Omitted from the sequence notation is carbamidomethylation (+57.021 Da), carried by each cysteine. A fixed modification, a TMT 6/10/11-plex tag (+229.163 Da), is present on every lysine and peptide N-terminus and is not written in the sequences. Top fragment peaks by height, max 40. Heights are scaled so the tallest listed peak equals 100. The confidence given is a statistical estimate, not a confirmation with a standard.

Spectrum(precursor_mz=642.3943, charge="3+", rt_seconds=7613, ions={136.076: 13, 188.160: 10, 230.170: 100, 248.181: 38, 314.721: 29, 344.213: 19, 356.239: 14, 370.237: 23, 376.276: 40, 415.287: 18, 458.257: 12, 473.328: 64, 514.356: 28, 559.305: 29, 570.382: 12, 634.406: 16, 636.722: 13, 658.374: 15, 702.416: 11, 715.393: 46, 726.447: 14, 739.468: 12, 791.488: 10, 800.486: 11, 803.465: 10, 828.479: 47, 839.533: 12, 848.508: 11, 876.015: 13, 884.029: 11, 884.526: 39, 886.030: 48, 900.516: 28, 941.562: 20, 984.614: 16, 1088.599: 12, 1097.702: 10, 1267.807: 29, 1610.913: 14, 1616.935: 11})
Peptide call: NNTVGLIQLNRPK
Certainty: almost certain, 99%
Formula: C79[13C]8H151N23[15N]2O23
Theoretical neutral mass: 1924.1624 Da
Precursor mass error: -0.7 ppm
Share of listed intensity explained: 56%
Cleavages seen: 9 of 12
Source protein: Enoyl-CoA hydratase, mitochondrial (ECHS1, P30084)
Residues: 44-56
Taxon: Homo sapiens
Ions assigned: whole tag 230.170, b1 344.213, y1 376.276, b2 458.257, y2 473.328, b3 559.305, y9++ 634.406, prec-NH3+++ 636.722, b4 658.374, b5 715.393, y4-NH3 726.447, y12++ 791.488, a6 800.486, b6 828.479, y5-NH3 839.533, b7 941.562, y6 984.614, y7 1097.702, y9 1267.807

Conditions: The material is from Homo sapiens. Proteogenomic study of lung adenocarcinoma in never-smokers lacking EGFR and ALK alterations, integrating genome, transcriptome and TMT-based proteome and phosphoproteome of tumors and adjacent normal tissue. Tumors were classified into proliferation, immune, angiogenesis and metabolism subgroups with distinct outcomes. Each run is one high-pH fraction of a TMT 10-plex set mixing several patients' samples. Conditions of this sample: material: lung tissue; clinical group: never-smoker lung adenocarcinoma without EGFR or ALK alteration; extract: tryptic peptides, high-pH reversed-phase fraction, global proteome; fraction: 19. Proteins were cut into peptides with trypsin. Mass spectrometer Q Exactive, fragmentation HCD.